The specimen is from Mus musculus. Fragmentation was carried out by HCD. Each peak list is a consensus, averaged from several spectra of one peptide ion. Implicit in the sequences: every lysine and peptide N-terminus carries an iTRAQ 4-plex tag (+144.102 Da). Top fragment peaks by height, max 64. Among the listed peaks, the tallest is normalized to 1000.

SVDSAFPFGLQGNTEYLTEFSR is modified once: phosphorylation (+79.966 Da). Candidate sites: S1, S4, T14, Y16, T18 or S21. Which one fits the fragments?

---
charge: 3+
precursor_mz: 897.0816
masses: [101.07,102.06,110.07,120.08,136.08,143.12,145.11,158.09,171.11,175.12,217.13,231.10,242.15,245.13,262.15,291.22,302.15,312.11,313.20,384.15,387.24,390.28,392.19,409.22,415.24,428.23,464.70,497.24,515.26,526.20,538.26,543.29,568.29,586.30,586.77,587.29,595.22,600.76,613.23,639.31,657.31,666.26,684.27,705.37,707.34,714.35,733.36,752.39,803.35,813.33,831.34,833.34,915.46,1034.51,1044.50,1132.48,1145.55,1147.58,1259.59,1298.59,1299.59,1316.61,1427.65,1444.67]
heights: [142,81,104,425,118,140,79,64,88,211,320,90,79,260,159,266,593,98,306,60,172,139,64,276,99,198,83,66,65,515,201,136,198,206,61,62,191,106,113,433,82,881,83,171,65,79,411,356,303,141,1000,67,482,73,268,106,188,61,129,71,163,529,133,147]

For b1 at 312.11 and b3 at 526.20, S1 gives a match and placement on S4 gives none. The ion evidence from b3 at 526.20, b6 at 831.34 and y11 at 1316.61 matches a modified S1 and not a modification on T14. b3 at 526.20, b6 at 831.34 and y11 at 1316.61: consistent with S1, not with Y16. The modification lies on S1, hence S(+79.97)VDSAFPFGLQGNTEYLTEFSR.

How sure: very high
Fragment ions:
- 175.12: y1
- 262.15: y2
- 409.22: y3
- 538.26: y4
- 639.31: y5
- 752.39: y6
- 915.46: y7
- 1044.50: y8
- 1145.55: y9
- 1259.59: y10
- 1316.61: y11
- 1444.67: y12
- 312.11: b1
- 526.20: b3
- 613.23: b4
- 684.27: b5
- 831.34: b6
- 1132.48: b9
- 158.09: y1-NH3
- 245.13: y2-NH3
- 392.19: y3-NH3
- 1298.59: y11-H2O
- 1299.59: y11-NH3
- 1427.65: y12-NH3
- 313.20: b2-H3PO4
- 428.23: b3-H3PO4
- 515.26: b4-H3PO4
- 595.22: b4-H2O
- 586.30: b5-H3PO4
- 666.26: b5-H2O
- 733.36: b6-H3PO4
- 813.33: b6-H2O
- 1034.51: b9-H3PO4
- 1147.58: b10-H3PO4
- 803.35: a6
- 143.12: GL-CO internal
- 171.11: GL internal
- 231.10: TE internal
- 242.15: LQ internal
- 302.15: PFG internal
- 415.24: PFGL internal
- 543.29: PFGLQ internal
- 101.07: immonium Q
- 102.06: immonium E
- 120.08: immonium F
- 136.08: immonium Y
- 145.11: cleaved tag